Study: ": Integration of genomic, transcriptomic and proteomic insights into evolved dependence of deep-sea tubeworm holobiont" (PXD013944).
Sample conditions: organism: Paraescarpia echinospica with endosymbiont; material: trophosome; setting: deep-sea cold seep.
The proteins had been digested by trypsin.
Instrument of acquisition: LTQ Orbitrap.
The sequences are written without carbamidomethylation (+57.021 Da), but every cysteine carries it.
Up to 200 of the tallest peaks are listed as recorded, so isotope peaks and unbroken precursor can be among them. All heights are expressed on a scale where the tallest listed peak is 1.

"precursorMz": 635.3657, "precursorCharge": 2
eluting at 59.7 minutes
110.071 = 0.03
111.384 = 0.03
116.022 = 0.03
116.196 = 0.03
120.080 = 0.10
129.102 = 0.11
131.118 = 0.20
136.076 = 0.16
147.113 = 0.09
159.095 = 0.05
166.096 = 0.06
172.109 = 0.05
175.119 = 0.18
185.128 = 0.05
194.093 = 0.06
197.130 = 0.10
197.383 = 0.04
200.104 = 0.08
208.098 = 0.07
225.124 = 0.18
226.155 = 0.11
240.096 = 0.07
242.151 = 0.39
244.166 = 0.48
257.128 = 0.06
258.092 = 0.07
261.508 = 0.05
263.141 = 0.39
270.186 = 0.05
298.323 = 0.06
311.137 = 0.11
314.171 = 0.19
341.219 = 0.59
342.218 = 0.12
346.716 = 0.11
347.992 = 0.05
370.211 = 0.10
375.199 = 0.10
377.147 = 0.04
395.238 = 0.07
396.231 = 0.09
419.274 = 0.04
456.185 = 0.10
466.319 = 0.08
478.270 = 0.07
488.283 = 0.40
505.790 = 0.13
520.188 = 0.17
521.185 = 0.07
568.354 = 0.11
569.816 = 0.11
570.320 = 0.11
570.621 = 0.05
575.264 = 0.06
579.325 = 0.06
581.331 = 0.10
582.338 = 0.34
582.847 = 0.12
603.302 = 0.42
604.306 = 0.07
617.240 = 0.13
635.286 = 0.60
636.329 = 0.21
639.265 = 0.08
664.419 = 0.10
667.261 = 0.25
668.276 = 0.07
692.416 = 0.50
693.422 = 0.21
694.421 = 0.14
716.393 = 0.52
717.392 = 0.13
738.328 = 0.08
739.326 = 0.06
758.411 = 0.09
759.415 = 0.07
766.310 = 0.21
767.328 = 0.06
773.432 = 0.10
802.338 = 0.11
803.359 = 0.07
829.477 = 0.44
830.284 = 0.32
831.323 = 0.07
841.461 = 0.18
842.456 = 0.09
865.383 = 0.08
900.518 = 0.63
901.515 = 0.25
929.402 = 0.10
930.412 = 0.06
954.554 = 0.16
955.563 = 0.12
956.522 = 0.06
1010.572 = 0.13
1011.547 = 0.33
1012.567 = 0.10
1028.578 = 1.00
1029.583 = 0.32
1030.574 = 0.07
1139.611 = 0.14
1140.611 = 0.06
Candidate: LQQALLDLAER
Estimated confidence: 99%
PTMs: none
Theoretical neutral mass: 1268.7089 Da
Precursor error: +6.3 ppm
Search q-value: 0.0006
Measured neutral mass: 1268.717 Da
Residues the ladder does not order: L1-Q2, A9-E10
Interpreted peaks:
175.119 y1+
375.199 y3+
488.283 y4+
603.302 y5+
716.393 y6+
829.477 y7+
900.518 y8+
1028.578 y9+
242.151 b2+
370.211 b3+
1010.572 y9-H2O+
1011.547 y9-NH3+
505.790 y9-H2O++
1139.611 y10-NH3+
569.816 y10-H2O++
225.124 b2-NH3+
342.218 a3+
314.171 internal LAE
570.320 y10-H2O++ isotope
604.306 y5+ isotope
717.392 y6+ isotope
901.515 y8+ isotope
1029.583 y9+ isotope
1140.611 y10-NH3+ isotope